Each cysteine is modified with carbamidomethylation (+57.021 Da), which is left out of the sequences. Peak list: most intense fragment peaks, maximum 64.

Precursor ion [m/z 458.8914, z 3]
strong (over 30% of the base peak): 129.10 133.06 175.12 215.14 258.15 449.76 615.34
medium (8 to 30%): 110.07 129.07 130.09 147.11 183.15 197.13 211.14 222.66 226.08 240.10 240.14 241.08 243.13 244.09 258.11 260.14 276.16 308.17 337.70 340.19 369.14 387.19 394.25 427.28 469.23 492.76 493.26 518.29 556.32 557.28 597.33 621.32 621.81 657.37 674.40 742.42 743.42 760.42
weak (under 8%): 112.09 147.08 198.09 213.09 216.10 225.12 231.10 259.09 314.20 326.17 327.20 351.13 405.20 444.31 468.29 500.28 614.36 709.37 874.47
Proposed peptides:
1. N[Deamidated]QEQMKPLEEK - 0.55
2. NQ[Deamidated]EQMKPLEEK - 0.40
From protein: 26S proteasome regulatory subunit 4 (PSMC1, P62191); Precursor neutral mass: 1373.652 Da
Fragment assignments, taking the likeliest candidate: 129.10: y(1)-H2O, 130.09: y(1)-NH3, 147.11: y(1), 216.10: a(2), 226.08: b(2)-H2O, 244.09: b(2), 258.15: y(2)-H2O, 276.16: y(2), 308.17: y(5) 2+, 340.19: internal-PLE, 387.19: y(3)-H2O, 405.20: y(3), 468.29: internal-KPLE, 469.23: internal-PLEE, 492.76: y(8)-H2O 2+, 493.26: y(8)-NH3 2+, 518.29: y(4), 557.28: y(9)-H2O 2+, 597.33: y(5)-H2O, 615.34: y(5), 621.32: y(10)-H2O 2+, 621.81: y(10)-NH3 2+, 743.42: y(6), 874.47: y(7)

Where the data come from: The specimen is from Homo sapiens. Digest: trypsin. Tandem mass spectra were obtained by HCD.